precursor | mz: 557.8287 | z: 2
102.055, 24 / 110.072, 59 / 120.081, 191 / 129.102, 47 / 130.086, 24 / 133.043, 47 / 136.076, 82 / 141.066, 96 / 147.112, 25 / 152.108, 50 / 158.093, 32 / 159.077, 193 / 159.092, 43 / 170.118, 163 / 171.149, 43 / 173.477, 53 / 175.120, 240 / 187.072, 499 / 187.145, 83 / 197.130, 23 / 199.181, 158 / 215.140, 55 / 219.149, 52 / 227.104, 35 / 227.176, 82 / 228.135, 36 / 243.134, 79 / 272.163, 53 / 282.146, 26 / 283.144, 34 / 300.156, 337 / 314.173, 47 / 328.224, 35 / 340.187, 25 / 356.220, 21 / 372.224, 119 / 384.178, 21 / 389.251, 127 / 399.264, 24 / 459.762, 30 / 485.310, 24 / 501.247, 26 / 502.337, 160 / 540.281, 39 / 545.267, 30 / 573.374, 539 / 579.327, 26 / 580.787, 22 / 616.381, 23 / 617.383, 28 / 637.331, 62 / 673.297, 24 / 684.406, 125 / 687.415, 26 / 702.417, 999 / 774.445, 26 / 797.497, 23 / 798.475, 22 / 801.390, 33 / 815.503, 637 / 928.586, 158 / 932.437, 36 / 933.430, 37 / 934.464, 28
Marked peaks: {"175.120": "y(1)", "389.251": "y(2)", "502.337": "y(3)", "573.374": "y(4)", "702.417": "y(5)", "815.503": "y(6)", "928.586": "y(7)", "187.072": "b(2)", "300.156": "b(3)", "158.093": "y(1)-NH3", "372.224": "y(2)-NH3", "485.310": "y(3)-NH3", "684.406": "y(5)-H2O", "797.497": "y(6)-H2O", "798.475": "y(6)-NH3", "282.146": "b(3)-H2O", "159.077": "a(2)", "272.163": "a(3)", "199.181": "internal-LL-CO", "215.140": "internal-EL-CO", "227.176": "internal-LL", "243.134": "internal-EL", "314.173": "internal-LEA", "328.224": "internal-IK[+86.0368]", "356.220": "internal-ELL", "399.264": "internal-AIK[+86.0368]", "102.055": "imm E"}
Call: GELLEAIK[+86.0368]R (very likely, 90%)
PTMs: hydroxyisobutyrylation on K8 | Molecular formula: C49H87N13O16 | Explained intensity: 74% | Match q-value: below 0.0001 | Order not shown by the fragments: G1-E2

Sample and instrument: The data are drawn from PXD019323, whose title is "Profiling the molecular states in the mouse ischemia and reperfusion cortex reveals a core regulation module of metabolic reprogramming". The sample was obtained from Mus musculus. Proteins were cut into peptides with trypsin. Instrument: Q Exactive Plus; fragmentation: HCD.